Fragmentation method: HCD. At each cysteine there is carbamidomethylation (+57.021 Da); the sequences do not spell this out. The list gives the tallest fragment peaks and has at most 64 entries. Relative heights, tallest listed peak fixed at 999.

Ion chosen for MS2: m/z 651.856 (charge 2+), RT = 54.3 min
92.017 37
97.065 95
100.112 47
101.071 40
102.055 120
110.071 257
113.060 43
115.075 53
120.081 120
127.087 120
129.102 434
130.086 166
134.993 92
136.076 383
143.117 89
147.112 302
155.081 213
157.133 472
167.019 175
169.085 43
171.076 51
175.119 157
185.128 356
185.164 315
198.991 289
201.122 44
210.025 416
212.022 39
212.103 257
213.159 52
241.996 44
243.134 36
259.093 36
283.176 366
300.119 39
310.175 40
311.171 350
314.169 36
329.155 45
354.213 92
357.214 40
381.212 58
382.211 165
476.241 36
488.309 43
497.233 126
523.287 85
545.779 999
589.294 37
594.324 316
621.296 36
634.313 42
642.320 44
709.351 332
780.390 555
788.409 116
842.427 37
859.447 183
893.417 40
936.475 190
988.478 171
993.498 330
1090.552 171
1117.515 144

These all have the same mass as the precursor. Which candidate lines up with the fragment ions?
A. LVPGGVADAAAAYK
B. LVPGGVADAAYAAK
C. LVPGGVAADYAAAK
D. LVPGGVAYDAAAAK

A, sequence LVPGGVADAAAAYK. b and y ions with a match: 12 for A, 10 for B, 9 for C and 8 for D.

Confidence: high
Annotated peaks: 127.087 internal PG-28 | 129.102 y1-18 | 130.086 y1-17 | 136.076 imm. Y | 147.112 y1 | 155.081 internal PG | 185.164 a2 | 212.103 internal PGG | 213.159 b2 | 310.175 y2 | 311.171 internal VPGG | 381.212 y3 | 382.211 internal PGGVA | 497.233 internal PGGVAD | 523.287 y5 | 545.779 y12^2 | 594.324 y6 | 709.351 y7 | 780.390 y8 | 936.475 y10 | 993.498 y11 | 1090.552 y12